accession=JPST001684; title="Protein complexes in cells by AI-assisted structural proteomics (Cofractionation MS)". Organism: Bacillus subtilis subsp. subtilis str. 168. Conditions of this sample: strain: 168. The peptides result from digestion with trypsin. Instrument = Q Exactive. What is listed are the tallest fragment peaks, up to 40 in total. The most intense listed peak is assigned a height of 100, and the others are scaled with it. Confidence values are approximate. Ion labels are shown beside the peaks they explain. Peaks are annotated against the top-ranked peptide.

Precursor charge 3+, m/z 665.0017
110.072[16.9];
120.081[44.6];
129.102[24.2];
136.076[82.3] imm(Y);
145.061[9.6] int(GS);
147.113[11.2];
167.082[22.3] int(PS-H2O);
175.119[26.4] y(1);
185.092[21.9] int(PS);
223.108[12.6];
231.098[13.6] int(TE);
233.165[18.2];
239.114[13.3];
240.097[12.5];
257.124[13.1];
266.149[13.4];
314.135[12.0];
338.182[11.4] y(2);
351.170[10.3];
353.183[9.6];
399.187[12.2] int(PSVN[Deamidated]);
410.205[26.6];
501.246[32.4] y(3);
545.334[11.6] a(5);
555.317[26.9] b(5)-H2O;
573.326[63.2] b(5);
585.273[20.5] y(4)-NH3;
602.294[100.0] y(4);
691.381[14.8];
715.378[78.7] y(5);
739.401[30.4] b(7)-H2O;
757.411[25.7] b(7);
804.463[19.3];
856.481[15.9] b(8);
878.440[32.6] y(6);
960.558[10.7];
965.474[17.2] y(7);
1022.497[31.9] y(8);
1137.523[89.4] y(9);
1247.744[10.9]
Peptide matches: {"KTETIPSVN[Deamidated]GSYLTYYR": "99%"}
Mods: deamidation on N9; Molecular formula: C90H137N21O30; Calculated mass: 1991.9840 Da; Precursor mass error: -0.4 ppm; Share of listed intensity explained: 73%; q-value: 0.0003; Protein: scyllo-inositol 2-dehydrogenase (NADP(+)) IolW (iolW, O32223); Protein positions: 299-315; Taxon: Bacillus subtilis; Measured neutral mass: 1991.983 Da; Order not shown by the fragments: K1-I5, P6-S7